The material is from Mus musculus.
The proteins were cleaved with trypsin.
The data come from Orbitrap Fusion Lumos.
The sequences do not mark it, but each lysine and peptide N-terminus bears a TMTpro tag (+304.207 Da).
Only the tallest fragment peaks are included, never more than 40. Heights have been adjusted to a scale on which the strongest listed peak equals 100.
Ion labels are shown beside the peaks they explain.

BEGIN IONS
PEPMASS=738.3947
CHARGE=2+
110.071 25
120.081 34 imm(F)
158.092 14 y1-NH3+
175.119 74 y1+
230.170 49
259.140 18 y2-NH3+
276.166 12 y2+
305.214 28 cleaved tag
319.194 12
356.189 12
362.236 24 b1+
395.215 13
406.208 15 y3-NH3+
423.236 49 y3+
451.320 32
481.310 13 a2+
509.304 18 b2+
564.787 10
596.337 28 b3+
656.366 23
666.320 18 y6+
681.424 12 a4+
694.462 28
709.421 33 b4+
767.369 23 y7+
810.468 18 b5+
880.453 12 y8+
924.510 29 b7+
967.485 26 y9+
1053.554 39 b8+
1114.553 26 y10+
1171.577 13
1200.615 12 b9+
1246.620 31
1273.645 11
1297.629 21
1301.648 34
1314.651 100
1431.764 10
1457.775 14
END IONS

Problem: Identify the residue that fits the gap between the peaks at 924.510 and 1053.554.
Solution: The gap equals 129.044 and corresponds to glutamate (E), which has a residue mass of 129.043.

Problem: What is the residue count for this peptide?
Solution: Peptide length = 11 residues.

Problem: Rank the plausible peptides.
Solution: GFSITGGEFTR (secure)

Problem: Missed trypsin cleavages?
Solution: Zero missed sites.

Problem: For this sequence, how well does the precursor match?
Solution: Calculation gives m/z 738.3943, hence an error of +0.5 ppm.

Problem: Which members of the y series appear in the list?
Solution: y1, y2, y3, y6, y7, y8, y9 and y10.